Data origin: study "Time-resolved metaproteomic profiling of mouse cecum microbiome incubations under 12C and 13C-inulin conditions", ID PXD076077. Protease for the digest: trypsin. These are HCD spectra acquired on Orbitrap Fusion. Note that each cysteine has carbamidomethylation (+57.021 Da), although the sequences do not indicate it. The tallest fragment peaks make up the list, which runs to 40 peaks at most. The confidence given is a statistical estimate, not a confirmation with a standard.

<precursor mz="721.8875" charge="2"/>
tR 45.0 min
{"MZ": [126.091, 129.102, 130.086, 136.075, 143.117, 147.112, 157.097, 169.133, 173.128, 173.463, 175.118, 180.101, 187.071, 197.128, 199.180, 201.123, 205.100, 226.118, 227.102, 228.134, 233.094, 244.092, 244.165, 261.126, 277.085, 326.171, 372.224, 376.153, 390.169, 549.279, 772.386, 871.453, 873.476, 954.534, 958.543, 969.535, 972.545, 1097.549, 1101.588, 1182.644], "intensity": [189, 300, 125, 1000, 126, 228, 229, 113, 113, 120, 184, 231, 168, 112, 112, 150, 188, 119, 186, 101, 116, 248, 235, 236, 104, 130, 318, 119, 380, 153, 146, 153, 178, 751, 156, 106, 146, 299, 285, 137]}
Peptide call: IM(+15.99)EVPVGDQLIGR - fairly confident
Molecular formula: C62H107N17O20S; Calculated mass: 1441.7599 Da; Precursor error: +0.4 ppm; Matched intensity: 23%; Bonds covered: 4 of 12; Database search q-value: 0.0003; Residues the ladder does not order: I1-M2, P5-G12
Assigned peaks: 175.118 -> y1; 197.128 -> b2-CH4SO; 261.126 -> b2; 326.171 -> b3-CH4SO; 390.169 -> b3; 954.534 -> y9; 1182.644 -> y11